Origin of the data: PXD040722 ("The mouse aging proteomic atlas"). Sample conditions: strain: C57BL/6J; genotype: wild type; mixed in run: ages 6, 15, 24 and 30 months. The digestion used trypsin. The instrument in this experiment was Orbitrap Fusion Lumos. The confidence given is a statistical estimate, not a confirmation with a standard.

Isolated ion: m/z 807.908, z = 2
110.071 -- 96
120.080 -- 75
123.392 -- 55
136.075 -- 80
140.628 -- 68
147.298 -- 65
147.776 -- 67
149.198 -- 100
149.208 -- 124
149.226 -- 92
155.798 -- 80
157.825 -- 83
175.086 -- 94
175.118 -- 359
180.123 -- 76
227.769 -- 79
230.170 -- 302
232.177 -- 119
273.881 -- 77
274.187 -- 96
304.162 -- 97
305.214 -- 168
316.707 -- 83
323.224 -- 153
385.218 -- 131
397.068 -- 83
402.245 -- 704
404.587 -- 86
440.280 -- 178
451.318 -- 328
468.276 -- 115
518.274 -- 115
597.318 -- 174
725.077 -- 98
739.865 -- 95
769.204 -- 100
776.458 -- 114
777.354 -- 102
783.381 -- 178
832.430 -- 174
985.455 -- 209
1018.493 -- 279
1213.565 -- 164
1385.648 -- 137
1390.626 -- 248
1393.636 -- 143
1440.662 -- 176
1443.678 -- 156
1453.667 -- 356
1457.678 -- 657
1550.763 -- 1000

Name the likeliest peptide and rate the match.
(tmtpro)-YEGEW(ox)LDNLR (0.90)

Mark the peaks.
175.118 is y1, 402.245 is y3, 832.430 is y6, 1018.493 is y8, 468.276 is b1, 597.318 is b2, 783.381 is b4, 985.455 is b5, 1213.565 is b7, 385.218 is y3-NH3, 440.280 is a1, 136.075 is immonium Y, 305.214 is cleaved tag